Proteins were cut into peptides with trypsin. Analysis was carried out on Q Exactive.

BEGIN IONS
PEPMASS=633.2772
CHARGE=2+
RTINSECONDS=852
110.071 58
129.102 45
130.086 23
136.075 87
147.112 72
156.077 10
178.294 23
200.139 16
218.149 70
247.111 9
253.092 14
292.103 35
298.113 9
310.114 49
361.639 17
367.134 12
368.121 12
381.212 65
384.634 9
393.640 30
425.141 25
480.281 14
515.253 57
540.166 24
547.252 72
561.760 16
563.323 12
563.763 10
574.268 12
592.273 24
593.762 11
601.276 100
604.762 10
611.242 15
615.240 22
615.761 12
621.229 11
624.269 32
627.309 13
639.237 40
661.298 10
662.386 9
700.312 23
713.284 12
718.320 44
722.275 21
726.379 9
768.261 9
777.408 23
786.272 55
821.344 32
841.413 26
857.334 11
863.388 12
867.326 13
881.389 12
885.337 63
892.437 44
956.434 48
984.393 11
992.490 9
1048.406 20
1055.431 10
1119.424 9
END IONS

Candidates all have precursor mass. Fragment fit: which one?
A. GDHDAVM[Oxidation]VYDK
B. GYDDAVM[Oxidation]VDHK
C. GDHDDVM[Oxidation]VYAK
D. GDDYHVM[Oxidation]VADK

GDHDDVM[Oxidation]VYAK (C). b and y ions matched: 8 for A, 3 for B, 19 for C and 4 for D.

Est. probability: 0.99
Ions assigned:
| m/z | ion |
|---|---|
| 110.07 | imm(H) |
| 129.10 | y1-H2O |
| 130.09 | y1-NH3 |
| 136.08 | imm(Y) |
| 147.11 | y1 |
| 200.14 | y2-H2O |
| 218.15 | y2 |
| 247.11 | internal VM[Oxidation] |
| 253.09 | internal DH |
| 292.10 | b3-H2O |
| 310.11 | b3 |
| 368.12 | internal DHD |
| 381.21 | y3 |
| 384.63 | b7-H2O²⁺ |
| 393.64 | b7²⁺ |
| 425.14 | b4 |
| 480.28 | y4 |
| 515.25 | y9-CH4SO²⁺ |
| 540.17 | b5 |
| 547.25 | y9²⁺ |
| 601.28 | parent-CH4SO²⁺ |
| 604.76 | y10²⁺ |
| 611.24 | a6 |
| 621.23 | b6-H2O |
| 624.27 | parent-H2O²⁺ |
| 627.31 | y5 |
| 639.24 | b6 |
| 662.39 | y6-CH4SO |
| 722.28 | b7-CH4SO |
| 726.38 | y6 |
| 768.26 | b7-H2O |
| 777.41 | y7-CH4SO |
| 786.27 | b7 |
| 821.34 | b8-CH4SO |
| 841.41 | y7 |
| 867.33 | b8-H2O |
| 885.34 | b8 |
| 892.44 | y8-CH4SO |
| 956.43 | y8 |
| 1048.41 | b9 |
| 1119.42 | b10 |